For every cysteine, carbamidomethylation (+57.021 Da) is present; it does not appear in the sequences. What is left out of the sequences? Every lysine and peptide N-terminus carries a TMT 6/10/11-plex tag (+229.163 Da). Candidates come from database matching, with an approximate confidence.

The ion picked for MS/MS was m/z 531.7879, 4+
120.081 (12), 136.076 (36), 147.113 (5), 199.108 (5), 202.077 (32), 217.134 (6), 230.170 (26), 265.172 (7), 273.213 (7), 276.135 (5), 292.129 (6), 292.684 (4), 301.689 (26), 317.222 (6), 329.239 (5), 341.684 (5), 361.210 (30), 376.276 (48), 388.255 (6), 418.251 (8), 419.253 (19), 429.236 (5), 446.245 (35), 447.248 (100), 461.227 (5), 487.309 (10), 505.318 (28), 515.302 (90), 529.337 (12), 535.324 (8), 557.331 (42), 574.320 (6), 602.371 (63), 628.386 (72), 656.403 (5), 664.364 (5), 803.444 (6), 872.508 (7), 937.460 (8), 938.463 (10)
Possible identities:
#1 VADLPFGTYQSNPEK: almost certain
Modified residues: only the fixed ones
Calculated mass: 2123.1305 Da
Precursor mass error: -3.7 ppm
Share of listed intensity explained: 53%
Bond coverage: 8 of 14
Peptide ends: one end was not made by the enzyme
Stretches of unproven order: A2-D3, P5-F6, G7-Q10, S11-N12
Ion assignments:
515.302: b3
628.386: b4
602.371: y3
376.276: y1
136.076: immonium Y
505.318: y2
301.689: y3^2
230.170: intact tag
120.081: immonium F
487.309: a3
872.508: b6
803.444: y5
292.129: internal YQ
329.239: b1
292.684: y3-H2O^2

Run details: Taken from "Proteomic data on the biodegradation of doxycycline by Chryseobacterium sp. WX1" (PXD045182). Source organism: Chryseobacterium sp. P567. Recorded for this sample: strain: WX1; material: cells; time: 24 h; medium: doxycycline degradation medium. The protease used was trypsin. The instrument was Orbitrap Exploris 480, and the fragmentation method was HCD.